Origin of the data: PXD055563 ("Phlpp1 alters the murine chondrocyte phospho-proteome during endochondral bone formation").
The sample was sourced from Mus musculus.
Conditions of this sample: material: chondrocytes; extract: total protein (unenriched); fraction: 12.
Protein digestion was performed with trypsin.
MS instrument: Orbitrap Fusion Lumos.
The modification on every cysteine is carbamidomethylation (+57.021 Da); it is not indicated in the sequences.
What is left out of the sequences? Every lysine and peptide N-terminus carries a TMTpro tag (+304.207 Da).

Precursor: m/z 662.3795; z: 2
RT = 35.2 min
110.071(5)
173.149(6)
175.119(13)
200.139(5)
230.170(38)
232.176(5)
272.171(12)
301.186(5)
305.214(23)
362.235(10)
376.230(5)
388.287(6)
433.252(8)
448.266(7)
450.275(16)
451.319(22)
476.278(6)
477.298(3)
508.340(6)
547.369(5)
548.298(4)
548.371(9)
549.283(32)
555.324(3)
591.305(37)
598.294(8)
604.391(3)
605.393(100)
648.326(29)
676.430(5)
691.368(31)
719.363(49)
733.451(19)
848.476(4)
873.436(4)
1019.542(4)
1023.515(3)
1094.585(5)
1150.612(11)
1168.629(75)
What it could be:
#1 GNDGAPGK (high)
Mods: only the fixed ones
Formula: C44[13C]14H96N12[15N]4O18
Theoretical neutral mass: 1322.7440 Da
Intensity explained: 54%
Bonds covered: 7 of 7
Interpreted peaks:
305.214	cleaved tag
362.235	b1
451.319	y1
476.278	b2
508.340	y2
591.305	b3
605.393	y3
648.326	b4
676.430	y4
691.368	a5
719.363	b5
733.451	y5
848.476	y6
873.436	b7